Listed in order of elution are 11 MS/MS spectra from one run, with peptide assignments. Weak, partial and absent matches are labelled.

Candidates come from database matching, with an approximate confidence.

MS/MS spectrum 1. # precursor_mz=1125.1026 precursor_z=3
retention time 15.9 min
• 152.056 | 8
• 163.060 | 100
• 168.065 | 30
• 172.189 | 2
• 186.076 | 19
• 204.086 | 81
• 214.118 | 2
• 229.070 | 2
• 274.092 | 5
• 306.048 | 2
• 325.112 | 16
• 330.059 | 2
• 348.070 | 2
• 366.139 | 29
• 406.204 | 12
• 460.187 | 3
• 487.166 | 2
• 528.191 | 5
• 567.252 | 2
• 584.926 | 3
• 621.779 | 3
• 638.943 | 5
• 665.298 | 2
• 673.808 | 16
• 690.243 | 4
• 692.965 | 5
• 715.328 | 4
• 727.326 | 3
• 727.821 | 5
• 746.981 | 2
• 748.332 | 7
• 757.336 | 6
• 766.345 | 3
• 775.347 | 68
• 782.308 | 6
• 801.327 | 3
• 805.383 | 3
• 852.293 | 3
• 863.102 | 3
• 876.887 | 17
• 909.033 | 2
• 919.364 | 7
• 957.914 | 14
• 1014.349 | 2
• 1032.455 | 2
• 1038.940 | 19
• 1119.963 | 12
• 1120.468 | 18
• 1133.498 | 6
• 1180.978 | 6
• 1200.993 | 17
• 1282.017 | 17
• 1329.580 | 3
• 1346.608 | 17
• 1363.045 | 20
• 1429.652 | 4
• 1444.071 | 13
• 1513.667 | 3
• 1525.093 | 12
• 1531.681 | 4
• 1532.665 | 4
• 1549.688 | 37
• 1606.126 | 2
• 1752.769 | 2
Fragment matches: y(4) (406.204), y(7) +C[Carbamidomethyl]TD (782.308), y(8) +H (919.364), y(8)(2+) (460.187), y(9) +L (1032.455), y(10) +T (1133.498), y(10)(2+) (567.252), b(2) +NV (214.118), ox HexNAc-2H2O (168.065), ox HexNAc-H2O (186.076), ox HexNAc (204.086), ox HexHexNAc (366.139), ox Hex2HexNAc (528.191), Y2(3+) (584.926), Y3(3+) (638.943), Y0(2+) (673.808), Y4(3+) (692.965), Y5(3+) (746.981), Y1(2+) (775.347), Y2(2+) (876.887), Y3(2+) (957.914), Y4(2+) (1038.940), Y5(2+) (1119.963), Y0 (1346.608), Y1 (1549.688), Y2 (1752.769), Y5(2+) isotope (1120.468)
Possible identities: {"NVTLHC[Carbamidomethyl]TDGSSR, glycosylated (about 2027 Da of glycan, composition uncertain)": "90%"}

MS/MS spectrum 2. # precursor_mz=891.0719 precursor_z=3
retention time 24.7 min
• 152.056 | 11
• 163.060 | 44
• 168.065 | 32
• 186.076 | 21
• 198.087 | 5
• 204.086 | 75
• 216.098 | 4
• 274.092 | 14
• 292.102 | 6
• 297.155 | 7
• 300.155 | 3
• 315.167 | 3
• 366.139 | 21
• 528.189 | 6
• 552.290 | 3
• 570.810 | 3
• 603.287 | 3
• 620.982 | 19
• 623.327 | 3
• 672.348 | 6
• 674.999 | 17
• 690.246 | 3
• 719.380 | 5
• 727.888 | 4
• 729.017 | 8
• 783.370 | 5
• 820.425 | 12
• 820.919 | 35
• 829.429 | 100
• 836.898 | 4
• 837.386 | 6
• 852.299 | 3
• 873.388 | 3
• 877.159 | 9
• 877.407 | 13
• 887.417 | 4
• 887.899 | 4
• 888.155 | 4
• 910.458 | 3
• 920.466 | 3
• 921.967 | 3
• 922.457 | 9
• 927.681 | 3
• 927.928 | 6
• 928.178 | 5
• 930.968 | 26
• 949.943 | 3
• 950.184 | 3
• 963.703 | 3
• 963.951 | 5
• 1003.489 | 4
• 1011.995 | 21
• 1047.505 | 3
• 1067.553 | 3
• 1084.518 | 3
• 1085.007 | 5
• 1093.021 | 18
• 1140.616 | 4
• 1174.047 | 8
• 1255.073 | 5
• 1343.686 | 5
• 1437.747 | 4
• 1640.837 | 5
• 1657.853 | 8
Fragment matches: none
Possible identities: no peptide assigned

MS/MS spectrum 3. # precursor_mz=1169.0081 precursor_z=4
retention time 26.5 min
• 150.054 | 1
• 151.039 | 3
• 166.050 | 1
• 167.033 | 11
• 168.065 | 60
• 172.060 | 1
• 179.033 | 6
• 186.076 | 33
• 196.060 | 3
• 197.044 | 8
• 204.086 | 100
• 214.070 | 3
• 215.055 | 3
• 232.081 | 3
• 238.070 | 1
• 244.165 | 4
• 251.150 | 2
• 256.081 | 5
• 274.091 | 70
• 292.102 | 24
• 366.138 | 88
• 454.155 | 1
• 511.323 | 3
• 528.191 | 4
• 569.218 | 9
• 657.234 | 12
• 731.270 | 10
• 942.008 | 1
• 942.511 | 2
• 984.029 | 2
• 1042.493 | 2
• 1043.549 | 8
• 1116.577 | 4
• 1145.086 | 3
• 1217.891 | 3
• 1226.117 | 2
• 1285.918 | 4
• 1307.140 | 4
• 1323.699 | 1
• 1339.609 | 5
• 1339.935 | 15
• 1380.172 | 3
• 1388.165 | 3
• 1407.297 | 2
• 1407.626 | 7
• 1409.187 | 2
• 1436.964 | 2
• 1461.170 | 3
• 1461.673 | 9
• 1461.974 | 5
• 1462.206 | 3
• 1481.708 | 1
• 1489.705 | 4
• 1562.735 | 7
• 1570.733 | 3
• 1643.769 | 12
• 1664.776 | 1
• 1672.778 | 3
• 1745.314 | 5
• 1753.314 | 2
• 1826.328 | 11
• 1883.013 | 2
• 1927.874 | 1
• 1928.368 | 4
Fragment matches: none
Possible identities: not identified

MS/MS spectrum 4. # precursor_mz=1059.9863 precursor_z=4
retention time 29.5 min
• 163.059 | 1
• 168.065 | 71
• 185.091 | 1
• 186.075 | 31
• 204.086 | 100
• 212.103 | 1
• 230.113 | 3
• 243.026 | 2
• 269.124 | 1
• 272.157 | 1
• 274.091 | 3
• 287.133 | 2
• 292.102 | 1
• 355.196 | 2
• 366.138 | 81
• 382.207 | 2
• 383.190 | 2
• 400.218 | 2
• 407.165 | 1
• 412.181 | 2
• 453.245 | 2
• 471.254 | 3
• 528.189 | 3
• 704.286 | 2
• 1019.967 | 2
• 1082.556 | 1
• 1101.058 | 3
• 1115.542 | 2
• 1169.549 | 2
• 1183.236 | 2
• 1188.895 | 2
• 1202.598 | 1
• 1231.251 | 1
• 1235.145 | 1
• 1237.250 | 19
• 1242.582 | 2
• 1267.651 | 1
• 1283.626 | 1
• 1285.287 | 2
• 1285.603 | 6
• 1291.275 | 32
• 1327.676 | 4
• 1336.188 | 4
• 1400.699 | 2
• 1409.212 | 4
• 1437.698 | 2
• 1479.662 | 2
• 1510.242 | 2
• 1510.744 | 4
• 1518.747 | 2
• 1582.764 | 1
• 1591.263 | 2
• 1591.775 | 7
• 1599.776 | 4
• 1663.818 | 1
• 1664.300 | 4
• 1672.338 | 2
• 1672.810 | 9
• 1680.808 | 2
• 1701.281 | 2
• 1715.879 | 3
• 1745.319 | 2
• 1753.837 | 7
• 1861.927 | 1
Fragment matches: b(2) +QT (230.113), b(3) +G (287.133), b(4) +L (400.218), b(5) +A (471.254), b(2)-H2O (212.103), b(3)-H2O (269.124), b(4)-H2O (382.207), b(4)-NH3 (383.190), b(5)-H2O (453.245), ox HexNAc-2H2O (168.065), ox HexNAc-H2O (186.075), ox HexNAc (204.086), ox HexHexNAc (366.138), ox Hex2HexNAc (528.189), Y1(2+) (1336.188), Y1+Fuc(2+) (1409.212), Y2+Fuc(2+) (1510.744), Y3(2+) (1518.747), Y4(2+) (1599.776), Y5(2+) (1680.808), int TGL (272.157), int PGQE (412.181), int PGQEYE (704.286)
Possible identities: {"QTGLAPGQEYEISLHIVKNNTR, glycosylated (about 1769 Da of glycan, composition uncertain)": "90%"}

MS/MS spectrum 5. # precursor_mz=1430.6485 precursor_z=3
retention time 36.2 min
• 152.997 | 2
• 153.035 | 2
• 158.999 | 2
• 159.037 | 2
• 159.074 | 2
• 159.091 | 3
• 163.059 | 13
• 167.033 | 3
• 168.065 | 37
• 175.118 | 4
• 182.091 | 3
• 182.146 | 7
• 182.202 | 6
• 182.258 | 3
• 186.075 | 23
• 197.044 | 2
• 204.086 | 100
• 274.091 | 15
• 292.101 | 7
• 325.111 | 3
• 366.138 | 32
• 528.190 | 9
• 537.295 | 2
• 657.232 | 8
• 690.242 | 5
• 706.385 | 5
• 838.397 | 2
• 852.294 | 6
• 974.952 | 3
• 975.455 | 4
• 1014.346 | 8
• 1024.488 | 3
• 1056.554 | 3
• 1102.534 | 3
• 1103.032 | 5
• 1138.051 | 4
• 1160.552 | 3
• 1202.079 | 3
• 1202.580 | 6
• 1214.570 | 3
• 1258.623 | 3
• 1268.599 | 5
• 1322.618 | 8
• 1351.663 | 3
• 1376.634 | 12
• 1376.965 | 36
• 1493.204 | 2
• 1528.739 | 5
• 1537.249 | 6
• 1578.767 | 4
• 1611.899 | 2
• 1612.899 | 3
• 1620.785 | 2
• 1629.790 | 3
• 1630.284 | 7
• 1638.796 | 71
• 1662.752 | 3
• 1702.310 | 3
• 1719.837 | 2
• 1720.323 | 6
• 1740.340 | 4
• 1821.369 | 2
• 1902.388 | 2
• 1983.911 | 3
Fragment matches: y(1) +R (175.118), y(6) (706.385), y(9)(2+) +PNR (537.295), y(15)(2+) (838.397), y(17)(2+) +SW (974.952), y(18)(2+) +V (1024.488), y(20)(2+) +GV (1102.534), y(21)(2+) +A (1138.051), y(22)(2+) +Q (1202.079), y(23)(2+) +L (1258.623), y(24)(2+) +W (1351.663), y(9)-NH3 (1056.554), ox HexNAc-2H2O (168.065), ox HexNAc-H2O (186.075), ox HexNAc (204.086), ox HexHexNAc (366.138), ox Hex2HexNAc (528.190), Y2(3+) (1160.552), Y3(3+) (1214.570), Y4(3+) (1268.599), Y5(3+) (1322.618), Y0(2+) (1537.249), Y1(2+) (1638.796), Y2(2+) (1740.340), Y3(2+) (1821.369), Y4(2+) (1902.388), int GT (159.074), Imm-W (159.091), y(17)(2+) isotope (975.455), y(20)(2+) isotope (1103.032), y(22)(2+) isotope (1202.580)
Possible identities: {"VNGTWLQAGVVSWGEGC[Carbamidomethyl]AQPNRPGIYTR with an N-glycan of about 1216 Da, composition not settled": "90%"}

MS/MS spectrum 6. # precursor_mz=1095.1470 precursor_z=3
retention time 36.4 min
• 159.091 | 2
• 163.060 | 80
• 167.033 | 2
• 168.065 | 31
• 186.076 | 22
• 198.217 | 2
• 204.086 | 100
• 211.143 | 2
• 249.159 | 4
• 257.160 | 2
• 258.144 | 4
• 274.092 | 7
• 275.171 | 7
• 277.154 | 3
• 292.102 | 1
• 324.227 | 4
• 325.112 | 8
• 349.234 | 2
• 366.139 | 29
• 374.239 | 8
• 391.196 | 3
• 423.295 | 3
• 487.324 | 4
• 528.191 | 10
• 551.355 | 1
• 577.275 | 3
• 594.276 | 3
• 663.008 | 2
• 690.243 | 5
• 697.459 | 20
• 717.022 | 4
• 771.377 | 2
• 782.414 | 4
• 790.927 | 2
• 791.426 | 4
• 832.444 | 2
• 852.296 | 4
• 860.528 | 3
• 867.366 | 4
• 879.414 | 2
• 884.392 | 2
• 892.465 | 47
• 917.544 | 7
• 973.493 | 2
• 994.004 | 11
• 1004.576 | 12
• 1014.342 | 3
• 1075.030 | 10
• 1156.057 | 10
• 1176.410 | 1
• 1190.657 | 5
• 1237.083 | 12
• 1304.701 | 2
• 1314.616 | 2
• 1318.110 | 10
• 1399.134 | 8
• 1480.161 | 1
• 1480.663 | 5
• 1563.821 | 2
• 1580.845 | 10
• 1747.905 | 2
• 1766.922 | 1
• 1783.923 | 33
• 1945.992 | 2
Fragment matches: y(2) +QK (275.171), y(3) +V (374.239), y(4) +L (487.324), y(6) +PL (697.459), y(6)(2+) (349.234), y(7) +Y (860.528), y(8) +G (917.544), y(9) +S (1004.576), y(10) +W (1190.657), y(11) +N (1304.701), b(2) +IY (277.154), b(3) +N (391.196), b(4) +W (577.275), b(7) +SGY (884.392), y(2)-H2O (257.160), y(2)-NH3 (258.144), b(7)-NH3 (867.366), a(2) (249.159), ox HexNAc-2H2O (168.065), ox HexNAc-H2O (186.076), ox HexNAc (204.086), ox HexHexNAc (366.139), ox Hex2HexNAc (528.191), Y2(3+) (663.008), Y3(3+) (717.022), Y0(2+) (790.927), Y1(2+) (892.465), Y2(2+) (994.004), Y3(2+) (1075.030), Y4(2+) (1156.057), Y5(2+) (1237.083), Y0 (1580.845), Y1 (1783.923), int PL (211.143), int PLL (324.227), int PLLV (423.295), int PLLVQ (551.355), Imm-W (159.091), Y0(2+) isotope (791.426)
Possible identities: {"IYNWSGYPLLVQK with an N-glycan of about 1703 Da, composition not settled": "90%"}

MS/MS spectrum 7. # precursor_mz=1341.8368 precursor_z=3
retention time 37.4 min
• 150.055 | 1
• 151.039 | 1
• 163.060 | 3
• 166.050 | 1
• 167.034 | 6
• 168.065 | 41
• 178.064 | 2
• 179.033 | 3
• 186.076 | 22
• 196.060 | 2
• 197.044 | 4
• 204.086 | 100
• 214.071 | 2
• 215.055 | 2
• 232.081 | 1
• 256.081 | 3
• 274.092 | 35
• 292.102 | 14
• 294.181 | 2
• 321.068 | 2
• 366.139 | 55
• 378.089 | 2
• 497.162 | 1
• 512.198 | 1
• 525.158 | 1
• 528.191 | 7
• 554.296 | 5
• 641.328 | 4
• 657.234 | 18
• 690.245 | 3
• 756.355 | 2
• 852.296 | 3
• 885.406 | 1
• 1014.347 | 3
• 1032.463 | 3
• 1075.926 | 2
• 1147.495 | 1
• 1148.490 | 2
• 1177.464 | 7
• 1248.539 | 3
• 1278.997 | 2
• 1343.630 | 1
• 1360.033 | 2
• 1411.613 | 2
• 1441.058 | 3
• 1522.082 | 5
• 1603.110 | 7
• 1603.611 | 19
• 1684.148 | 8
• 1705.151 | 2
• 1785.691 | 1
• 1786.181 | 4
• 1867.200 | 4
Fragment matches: y(2) +FK (294.181), y(4) +PY (554.296), y(5) +S (641.328), y(6) +D (756.355), y(7) +E (885.406), y(8) +F (1032.463), y(9) +D (1147.495), y(10) +T (1248.539), y(11) +Y (1411.613), b(2) +C[Carbamidomethyl]C[Carbamidomethyl] (321.068), b(3) +G (378.089), b(4) +F (525.158), a(4) (497.162), ox HexNAc-2H2O (168.065), ox HexNAc-H2O (186.076), ox HexNAc (204.086), ox NeuAc-H2O (274.092), ox NeuAc (292.102), ox HexHexNAc (366.139), ox Hex2HexNAc (528.191), ox HexHexNAcNeuAc (657.234), Y0(2+) (1075.926), Y1(2+) (1177.464), Y2(2+) (1278.997), Y3(2+) (1360.033), Y4(2+) (1441.058), Y5(2+) (1522.082), y(9) isotope (1148.490)
Possible identities: {"C[Carbamidomethyl]C[Carbamidomethyl]GFTNYTDFEDSPYFK carrying about 1873 Da of N-glycan of unsettled composition": "90%"}

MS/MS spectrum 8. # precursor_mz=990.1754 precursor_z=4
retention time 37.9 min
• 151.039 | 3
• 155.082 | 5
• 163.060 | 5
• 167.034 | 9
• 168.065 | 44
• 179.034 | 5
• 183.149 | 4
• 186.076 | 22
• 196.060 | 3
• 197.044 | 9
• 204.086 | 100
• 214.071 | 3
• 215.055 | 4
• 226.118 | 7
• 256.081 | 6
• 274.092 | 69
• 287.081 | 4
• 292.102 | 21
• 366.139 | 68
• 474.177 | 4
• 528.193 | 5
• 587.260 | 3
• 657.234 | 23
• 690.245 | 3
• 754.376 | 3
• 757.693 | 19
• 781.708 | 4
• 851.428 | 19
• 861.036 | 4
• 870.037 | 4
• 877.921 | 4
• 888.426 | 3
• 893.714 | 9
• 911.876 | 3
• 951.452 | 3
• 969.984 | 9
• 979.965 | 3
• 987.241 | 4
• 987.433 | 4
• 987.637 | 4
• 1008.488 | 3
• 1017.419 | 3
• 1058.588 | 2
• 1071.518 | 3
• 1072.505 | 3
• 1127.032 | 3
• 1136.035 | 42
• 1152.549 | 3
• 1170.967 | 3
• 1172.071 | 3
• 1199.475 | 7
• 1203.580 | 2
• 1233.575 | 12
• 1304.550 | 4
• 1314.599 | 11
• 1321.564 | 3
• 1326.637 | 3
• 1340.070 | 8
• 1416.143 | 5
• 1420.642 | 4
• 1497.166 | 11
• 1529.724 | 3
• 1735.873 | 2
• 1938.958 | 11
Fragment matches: y(4) (474.177), y(5) +L (587.260), y(8) +TSL (888.426), y(12) (1326.637), ox HexNAc-2H2O (168.065), ox HexNAc-H2O (186.076), ox HexNAc (204.086), ox NeuAc-H2O (274.092), ox NeuAc (292.102), ox HexHexNAc (366.139), ox Hex2HexNAc (528.193), ox HexHexNAcNeuAc (657.234), Y1(2+) (969.984), Y2(2+) (1071.518), Y3(2+) (1152.549), Y4(2+) (1233.575), Y5(2+) (1314.599), Y0 (1735.873), Y1 (1938.958), int PQ (226.118)
Possible identities: {"ALPQPQNVTSLLGC[Carbamidomethyl]TH with an N-glycan of about 2222 Da, composition not settled": "90%"}

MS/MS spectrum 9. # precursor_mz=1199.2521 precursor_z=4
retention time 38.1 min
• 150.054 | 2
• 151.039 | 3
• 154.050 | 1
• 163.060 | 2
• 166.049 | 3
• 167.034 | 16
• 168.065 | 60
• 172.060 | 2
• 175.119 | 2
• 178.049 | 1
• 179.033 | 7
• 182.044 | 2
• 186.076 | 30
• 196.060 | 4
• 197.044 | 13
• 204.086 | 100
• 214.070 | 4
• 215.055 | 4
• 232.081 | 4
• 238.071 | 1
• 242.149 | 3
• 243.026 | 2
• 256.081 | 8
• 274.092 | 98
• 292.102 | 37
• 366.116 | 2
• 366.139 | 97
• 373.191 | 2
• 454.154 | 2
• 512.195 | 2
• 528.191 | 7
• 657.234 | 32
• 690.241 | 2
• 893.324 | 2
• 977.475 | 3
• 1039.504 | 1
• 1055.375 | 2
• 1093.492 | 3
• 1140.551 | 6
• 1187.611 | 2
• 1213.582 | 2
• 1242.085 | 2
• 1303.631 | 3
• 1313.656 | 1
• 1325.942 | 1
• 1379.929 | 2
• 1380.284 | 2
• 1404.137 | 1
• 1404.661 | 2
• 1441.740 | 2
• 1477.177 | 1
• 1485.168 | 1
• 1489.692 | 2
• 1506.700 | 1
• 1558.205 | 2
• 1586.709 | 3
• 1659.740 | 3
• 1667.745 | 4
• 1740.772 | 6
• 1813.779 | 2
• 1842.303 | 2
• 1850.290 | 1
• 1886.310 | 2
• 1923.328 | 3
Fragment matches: y(1) +R (175.119), b(2) +IQ (242.149), b(3) +M (373.191), b(9) (977.475), b(11) +PL (1187.611), ox HexNAc-2H2O (168.065), ox HexNAc-H2O (186.076), ox HexNAc (204.086), ox NeuAc-H2O (274.092), ox NeuAc (292.102), ox HexHexNAc (366.139), ox HexHexNAcFuc (512.195), ox Hex2HexNAc (528.191), ox HexHexNAcNeuAc (657.234), Y1(2+) (1140.551), Y1+Fuc(2+) (1213.582), Y2(2+) (1242.085), Y4(2+) (1404.137), Y5(2+) (1485.168)
Possible identities: {"IQMLSFAGEPLPQN[Glycan:HexNAc5Hex6Fuc1NeuAc2]SSMAR selected as M+1": "90%"}
Matched intensity: 78%

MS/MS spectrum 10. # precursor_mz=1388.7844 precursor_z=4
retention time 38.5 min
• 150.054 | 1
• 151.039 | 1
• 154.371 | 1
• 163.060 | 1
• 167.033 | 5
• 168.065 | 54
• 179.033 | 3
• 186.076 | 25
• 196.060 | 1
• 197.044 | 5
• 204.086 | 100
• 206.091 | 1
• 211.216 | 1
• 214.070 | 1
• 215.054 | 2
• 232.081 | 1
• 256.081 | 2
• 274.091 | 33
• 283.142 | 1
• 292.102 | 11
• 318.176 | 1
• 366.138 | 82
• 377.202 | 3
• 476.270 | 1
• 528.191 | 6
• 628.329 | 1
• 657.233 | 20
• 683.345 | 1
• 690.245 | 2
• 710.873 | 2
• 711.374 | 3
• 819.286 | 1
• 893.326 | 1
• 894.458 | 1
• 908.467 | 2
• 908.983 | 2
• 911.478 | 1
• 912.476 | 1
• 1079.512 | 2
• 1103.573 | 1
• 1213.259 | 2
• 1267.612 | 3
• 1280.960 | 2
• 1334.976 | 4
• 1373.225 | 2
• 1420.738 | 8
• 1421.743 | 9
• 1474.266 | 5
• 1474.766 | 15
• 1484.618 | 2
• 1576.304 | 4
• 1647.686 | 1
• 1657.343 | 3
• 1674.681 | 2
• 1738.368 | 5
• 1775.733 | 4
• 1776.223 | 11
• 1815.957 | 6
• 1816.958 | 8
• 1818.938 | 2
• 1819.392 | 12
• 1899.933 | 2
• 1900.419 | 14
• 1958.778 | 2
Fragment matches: none
Possible identities: not identified

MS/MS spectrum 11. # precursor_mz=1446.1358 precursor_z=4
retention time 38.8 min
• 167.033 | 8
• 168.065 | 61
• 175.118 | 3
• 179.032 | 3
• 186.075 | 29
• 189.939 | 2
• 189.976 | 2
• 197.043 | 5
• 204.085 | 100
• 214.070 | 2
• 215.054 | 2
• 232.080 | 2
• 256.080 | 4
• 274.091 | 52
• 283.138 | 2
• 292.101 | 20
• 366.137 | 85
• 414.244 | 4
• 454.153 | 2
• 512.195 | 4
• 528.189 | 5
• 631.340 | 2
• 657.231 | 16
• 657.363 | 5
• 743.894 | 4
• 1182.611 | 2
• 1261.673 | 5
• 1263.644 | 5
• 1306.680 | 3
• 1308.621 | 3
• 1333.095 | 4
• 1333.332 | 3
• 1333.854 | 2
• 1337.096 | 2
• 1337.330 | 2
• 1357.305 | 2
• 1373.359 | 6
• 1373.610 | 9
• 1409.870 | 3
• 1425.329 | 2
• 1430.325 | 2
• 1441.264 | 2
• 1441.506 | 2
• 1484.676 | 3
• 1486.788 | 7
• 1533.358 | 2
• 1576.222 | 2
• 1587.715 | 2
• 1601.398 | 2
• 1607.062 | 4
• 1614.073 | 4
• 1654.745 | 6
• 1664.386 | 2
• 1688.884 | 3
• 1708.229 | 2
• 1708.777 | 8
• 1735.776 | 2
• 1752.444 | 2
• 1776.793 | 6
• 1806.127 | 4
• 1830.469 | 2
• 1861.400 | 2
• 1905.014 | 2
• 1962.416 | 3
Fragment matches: none
Possible identities: not identified

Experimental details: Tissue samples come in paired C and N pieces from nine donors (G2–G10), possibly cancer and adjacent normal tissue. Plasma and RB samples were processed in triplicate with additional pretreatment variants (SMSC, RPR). Proteolysis was carried out with trypsin. Dissociation method: HCD.